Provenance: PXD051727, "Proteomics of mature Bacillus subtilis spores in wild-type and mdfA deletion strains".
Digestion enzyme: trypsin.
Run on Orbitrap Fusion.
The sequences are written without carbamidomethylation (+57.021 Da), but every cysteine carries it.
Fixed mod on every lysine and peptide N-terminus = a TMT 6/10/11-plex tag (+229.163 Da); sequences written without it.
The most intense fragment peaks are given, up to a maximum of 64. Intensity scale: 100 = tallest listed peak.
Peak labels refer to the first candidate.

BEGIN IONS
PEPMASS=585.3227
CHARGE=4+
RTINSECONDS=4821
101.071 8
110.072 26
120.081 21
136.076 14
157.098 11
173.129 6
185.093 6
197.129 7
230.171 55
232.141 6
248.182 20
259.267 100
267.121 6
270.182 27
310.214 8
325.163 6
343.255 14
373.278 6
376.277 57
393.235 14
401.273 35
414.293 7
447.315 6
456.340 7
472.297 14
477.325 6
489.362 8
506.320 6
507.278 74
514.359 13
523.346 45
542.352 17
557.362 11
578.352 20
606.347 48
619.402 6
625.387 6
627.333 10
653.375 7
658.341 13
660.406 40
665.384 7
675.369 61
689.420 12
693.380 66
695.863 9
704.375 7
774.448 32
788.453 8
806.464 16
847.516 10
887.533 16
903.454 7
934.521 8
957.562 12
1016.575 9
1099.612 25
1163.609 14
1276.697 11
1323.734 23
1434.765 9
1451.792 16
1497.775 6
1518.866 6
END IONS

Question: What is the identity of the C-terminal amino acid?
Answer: Lysine, i.e. K.

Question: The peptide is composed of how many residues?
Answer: 15 residues.

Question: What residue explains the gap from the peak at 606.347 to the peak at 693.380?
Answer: The observed gap, 87.033, agrees with the residue mass of serine (S), 87.032.

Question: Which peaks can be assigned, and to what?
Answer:
b2	507.278
b4	693.380
b4-H2O	675.369
y1	376.277
intact tag	230.171
b3	606.347
y2	523.346
y3	660.406
y4	774.448
Imm-H	110.072
y7-CH4SO	1099.612
Imm-F	120.081
a3	578.352
y5	887.533
b5	806.464
b1	393.235
y7	1163.609
Imm-Y	136.076
y8	1276.697
y6	1016.575
b6	934.521
Imm-Q	101.071
b5-H2O	788.453
a4	665.384
y2-NH3	506.320

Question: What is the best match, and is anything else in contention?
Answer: YNVSLQQLM(ox)ELNHFK (0.99)

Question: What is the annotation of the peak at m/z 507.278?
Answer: The signal at m/z 507.278 is annotated b2: the first 2 residues (YN), charge 1+.

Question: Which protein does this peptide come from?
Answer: Spore protein YkvP (ykvP, O31681), residues 360 to 374.